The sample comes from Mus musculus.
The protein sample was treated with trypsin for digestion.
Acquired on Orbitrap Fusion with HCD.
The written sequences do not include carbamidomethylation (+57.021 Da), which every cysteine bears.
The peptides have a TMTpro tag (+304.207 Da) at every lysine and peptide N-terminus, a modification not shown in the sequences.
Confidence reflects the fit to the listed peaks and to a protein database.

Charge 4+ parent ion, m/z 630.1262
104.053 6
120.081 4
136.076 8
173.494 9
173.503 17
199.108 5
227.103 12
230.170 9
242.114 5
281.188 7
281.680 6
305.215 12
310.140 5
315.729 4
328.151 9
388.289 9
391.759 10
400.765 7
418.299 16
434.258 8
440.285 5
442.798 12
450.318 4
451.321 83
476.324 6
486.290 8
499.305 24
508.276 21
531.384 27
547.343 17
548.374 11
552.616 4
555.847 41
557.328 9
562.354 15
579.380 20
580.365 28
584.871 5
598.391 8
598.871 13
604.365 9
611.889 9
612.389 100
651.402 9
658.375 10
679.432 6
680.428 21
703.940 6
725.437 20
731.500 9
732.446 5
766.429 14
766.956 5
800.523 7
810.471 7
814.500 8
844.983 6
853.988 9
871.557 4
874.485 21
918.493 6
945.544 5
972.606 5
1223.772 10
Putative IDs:
1) KMELLPETSSLTQK 99%
Elemental formula: C93[13C]21H196N20[15N]6O33S
Monoisotopic mass: 2516.4705 Da
Mass error: +2.0 ppm
Matched intensity: 49%
Bond coverage: 7 of 13
Source protein: Cilia- and flagella-associated protein 36 (Cfap36, Q8C6E0)
Order taken from the database: K1-E3, P6-E7, T8-L11
Annotated peaks: b5++ 612.389; y1 451.321; b4++ 555.847; b3++ 499.305; y3 680.428; b7++ 725.437; y2 579.380; y2-NH3 562.354; int(PE) 227.103; tag ion 305.215; b5 1223.772; b10-H2O++ 853.988; int(PET) 328.151; b9-H2O++ 810.471; y2-NH3++ 281.680; imm M 104.053; int(PET-H2O) 310.140; b8-H2O++ 766.956; int(PE-CO) 199.108